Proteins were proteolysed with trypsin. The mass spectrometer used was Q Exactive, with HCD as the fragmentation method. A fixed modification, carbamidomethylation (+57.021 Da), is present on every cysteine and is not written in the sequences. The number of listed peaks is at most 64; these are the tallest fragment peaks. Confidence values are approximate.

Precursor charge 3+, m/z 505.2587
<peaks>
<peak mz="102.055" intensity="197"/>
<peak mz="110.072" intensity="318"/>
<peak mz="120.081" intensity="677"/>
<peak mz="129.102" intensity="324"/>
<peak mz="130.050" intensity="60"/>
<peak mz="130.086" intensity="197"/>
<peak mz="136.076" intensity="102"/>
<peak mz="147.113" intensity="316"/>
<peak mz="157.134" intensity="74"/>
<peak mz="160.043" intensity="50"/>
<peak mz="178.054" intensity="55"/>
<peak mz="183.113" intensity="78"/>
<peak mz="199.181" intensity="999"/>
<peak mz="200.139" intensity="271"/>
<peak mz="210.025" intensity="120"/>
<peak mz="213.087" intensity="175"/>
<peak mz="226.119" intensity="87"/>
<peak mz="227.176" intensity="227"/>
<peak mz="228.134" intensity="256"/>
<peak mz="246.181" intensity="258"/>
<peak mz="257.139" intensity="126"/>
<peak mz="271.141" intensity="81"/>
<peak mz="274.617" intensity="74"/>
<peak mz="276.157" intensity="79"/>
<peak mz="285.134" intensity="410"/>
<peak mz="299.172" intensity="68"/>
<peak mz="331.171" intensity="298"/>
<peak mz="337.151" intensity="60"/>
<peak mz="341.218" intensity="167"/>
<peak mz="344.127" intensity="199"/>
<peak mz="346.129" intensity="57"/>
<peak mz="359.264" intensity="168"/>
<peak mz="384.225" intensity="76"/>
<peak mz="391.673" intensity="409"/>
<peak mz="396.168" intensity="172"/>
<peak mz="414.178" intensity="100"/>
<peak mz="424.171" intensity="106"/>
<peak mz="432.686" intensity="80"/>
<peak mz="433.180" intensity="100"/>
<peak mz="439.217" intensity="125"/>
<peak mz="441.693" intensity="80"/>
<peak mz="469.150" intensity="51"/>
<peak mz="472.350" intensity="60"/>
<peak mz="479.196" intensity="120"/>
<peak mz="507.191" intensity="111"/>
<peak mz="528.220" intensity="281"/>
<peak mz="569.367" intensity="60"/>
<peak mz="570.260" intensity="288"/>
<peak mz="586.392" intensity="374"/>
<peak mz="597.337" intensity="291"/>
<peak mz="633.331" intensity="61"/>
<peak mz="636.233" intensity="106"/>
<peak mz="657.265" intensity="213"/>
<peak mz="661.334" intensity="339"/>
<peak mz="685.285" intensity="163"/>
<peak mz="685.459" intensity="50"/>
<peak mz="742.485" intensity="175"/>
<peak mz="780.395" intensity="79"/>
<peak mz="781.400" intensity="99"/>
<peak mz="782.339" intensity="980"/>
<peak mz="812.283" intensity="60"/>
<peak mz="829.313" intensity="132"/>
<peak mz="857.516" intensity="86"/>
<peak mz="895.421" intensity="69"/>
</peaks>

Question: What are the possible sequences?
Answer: HFENEDGVNIIVK, probability 0.99

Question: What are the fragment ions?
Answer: 102.055 (immonium E), 110.072 (immonium H), 120.081 (immonium F), 129.102 (y1-H2O), 130.086 (y1-NH3), 147.113 (y1), 246.181 (y2), 257.139 (a2), 271.141 (int. GVN), 285.134 (b2), 341.218 (int. NII), 359.264 (y3), 384.225 (int. GVNI), 396.168 (b3-H2O), 414.178 (b3), 472.350 (y4), 528.220 (b4), 569.367 (y5-NH3), 586.392 (y5), 657.265 (b5), 685.459 (y6), 742.485 (y7), 812.283 (b7-NH3), 829.313 (b7), 857.516 (y8)

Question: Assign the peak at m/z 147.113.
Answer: The m/z 147.113 peak is y1, meaning the last residue (K), charge 1+.

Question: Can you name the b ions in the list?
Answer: b2, b3, b4, b5 and b7.